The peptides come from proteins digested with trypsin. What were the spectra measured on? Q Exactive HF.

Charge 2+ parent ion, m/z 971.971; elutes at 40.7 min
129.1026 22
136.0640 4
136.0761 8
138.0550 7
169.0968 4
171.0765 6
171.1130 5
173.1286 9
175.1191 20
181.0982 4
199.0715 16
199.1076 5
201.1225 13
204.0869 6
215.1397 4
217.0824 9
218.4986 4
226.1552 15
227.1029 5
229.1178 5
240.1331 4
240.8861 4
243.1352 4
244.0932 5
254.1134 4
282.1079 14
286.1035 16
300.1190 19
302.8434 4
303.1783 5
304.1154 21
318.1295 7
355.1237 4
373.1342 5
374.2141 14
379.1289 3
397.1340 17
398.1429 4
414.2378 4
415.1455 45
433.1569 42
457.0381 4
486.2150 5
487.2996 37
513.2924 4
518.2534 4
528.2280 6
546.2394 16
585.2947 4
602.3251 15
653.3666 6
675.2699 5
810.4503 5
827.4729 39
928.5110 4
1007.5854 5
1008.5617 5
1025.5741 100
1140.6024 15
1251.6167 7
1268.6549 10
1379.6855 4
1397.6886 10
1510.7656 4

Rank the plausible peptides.
(ac)-SSTDLEQDPTPKDIAQR 0.99

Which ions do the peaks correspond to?
internal-PT-CO = 171.1130, y1 = 175.1191, internal-PT-H2O = 181.0982, b2-H2O = 199.0715, internal-PT = 199.1076, internal-DL-CO = 201.1225, internal-LE-CO = 215.1397, b2 = 217.0824, internal-PK = 226.1552, internal-DL = 229.1178, internal-LE = 243.1352, internal-QD = 244.0932, internal-STD-H2O = 286.1035, b3-H2O = 300.1190, y2 = 303.1783, internal-STD = 304.1154, b3 = 318.1295, internal-EQD-H2O = 355.1237, internal-EQD = 373.1342, y3 = 374.2141, b4-H2O = 415.1455, b4 = 433.1569, y4 = 487.2996, y9(2+) = 513.2924, b5-H2O = 528.2280, b5 = 546.2394, y5-NH3 = 585.2947, y5 = 602.3251, y7-NH3 = 810.4503, y7 = 827.4729, y8 = 928.5110, y9 = 1025.5741, y10 = 1140.6024, y11-NH3 = 1251.6167, y11 = 1268.6549, y12-H2O = 1379.6855, y12 = 1397.6886, y13 = 1510.7656

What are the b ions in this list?
b2, b3, b4 and b5.

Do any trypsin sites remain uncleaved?
No cut occurred after K12, so the count is 1.